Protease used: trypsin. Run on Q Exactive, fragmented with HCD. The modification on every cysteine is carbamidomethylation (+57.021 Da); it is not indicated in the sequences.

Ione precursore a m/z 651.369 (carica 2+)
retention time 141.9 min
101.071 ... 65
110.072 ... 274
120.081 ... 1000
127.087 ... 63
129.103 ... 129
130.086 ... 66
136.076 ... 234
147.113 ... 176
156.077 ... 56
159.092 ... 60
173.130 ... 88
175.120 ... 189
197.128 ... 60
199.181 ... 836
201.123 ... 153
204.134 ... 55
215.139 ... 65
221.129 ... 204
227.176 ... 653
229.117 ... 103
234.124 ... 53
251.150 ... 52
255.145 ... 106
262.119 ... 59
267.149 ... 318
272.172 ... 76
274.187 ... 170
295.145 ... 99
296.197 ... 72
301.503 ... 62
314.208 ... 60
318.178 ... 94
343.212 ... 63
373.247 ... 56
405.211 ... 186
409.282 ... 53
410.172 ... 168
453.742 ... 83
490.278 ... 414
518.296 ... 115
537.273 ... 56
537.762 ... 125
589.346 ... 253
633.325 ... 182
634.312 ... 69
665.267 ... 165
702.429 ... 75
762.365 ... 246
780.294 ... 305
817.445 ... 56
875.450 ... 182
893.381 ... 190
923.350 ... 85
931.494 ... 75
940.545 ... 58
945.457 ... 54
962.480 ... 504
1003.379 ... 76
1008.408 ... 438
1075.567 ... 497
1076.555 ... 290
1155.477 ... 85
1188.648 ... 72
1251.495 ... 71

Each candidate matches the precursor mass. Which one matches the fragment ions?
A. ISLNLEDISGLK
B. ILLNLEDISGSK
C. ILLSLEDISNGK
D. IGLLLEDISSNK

Candidate C.

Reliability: confident, 99%
Ion assignments: 199.18 -> a2 | 227.18 -> b2 | 962.48 -> y9 | 1075.57 -> y10 | 762.37 -> y7 | 405.21 -> y4 | 633.33 -> y6 | 875.45 -> y8 | 147.11 -> y1 | 129.10 -> y1-18 | 518.30 -> y5 | 318.18 -> y3 | 1188.65 -> y11 | 296.20 -> internal LLS-18 | 130.09 -> y1-17 | 314.21 -> internal LLS | 204.13 -> y2 | 945.46 -> y9-17 | 409.28 -> b4-18